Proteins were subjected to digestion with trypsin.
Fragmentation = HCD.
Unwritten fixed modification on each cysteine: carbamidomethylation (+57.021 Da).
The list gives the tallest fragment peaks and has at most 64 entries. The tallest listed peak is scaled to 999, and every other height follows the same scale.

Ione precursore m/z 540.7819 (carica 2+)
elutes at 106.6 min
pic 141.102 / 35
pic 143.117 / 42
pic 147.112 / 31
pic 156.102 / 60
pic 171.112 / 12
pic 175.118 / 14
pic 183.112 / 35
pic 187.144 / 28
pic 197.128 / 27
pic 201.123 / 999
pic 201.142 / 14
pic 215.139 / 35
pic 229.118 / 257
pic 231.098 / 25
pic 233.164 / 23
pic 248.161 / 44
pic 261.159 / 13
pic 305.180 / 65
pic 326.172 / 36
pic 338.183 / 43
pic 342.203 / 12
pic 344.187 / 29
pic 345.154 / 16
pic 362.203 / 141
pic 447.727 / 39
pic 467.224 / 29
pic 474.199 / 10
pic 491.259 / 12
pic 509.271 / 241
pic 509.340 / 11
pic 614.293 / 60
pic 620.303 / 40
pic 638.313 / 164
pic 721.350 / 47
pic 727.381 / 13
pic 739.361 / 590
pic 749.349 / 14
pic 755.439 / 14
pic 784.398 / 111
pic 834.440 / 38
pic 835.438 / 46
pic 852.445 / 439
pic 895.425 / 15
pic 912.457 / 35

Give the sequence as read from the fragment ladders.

From precursor m/z 540.7819 and charge 2+, the neutral mass comes to 1079.549 Da.

Beginning at water plus a proton (19.018), read the y ions from the C-terminus:
y1 147.112: +128.094 = K
y2 248.161: +101.049 = T
y3 305.180: +57.019 = G
y4 362.203: +57.023 = G
y5 509.271: +147.068 = F
y6 638.313: +129.042 = E
y7 739.361: +101.048 = T
y8 852.445: +113.084 = L/I
Beyond the last y ion, up to the whole peptide (MH+): 228.11 = possibly D + L/I, or E + V, or M + P

b ions in order from the N-terminus, measured from a proton (1.007):
b2 229.118: +228.111 = possibly D + L/I, or E + V, or M + P
b3 342.203: +113.085 = L/I

Partial sequence: {228.111}LTEFGGTK. Read L as L or I.

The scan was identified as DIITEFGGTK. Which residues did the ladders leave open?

DI accounts for the 228.111 gap (calc. 228.111).
Total: 1079.550 Da calculated, 1079.549 Da from the precursor.

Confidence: firm, 99%
Peak annotations: 147.112 = y1, 187.144 = int(IT-CO), 197.128 = int(IT-H2O), 201.123 = a2, 215.139 = int(IT), 229.118 = b2, 231.098 = int(TE), 248.161 = y2, 305.180 = y3, 342.203 = b3, 362.203 = y4, 491.259 = y5-H2O, 509.271 = y5, 620.303 = y6-H2O, 638.313 = y6, 721.350 = y7-H2O, 739.361 = y7, 834.440 = y8-H2O, 852.445 = y8